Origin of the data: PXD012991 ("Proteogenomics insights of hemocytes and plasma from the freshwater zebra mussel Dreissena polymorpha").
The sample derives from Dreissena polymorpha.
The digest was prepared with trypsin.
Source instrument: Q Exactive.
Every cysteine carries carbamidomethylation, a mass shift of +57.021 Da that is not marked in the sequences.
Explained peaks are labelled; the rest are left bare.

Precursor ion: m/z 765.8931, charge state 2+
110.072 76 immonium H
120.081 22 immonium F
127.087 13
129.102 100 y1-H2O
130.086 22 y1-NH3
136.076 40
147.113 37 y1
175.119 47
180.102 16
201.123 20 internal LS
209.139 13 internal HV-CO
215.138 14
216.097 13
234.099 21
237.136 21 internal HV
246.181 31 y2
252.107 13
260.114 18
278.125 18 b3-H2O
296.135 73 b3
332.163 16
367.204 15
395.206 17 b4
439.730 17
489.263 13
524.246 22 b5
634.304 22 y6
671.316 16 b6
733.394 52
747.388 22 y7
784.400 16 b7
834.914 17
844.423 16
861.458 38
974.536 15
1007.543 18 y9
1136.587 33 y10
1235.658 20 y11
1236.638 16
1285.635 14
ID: GTHVEFILSADDVK, high
Modified residues: none
Monoisotopic mass: 1529.7726 Da
Precursor error: -0.6 ppm
Bonds covered: 8 of 13
Order taken from the database: G1-H3, S9-D12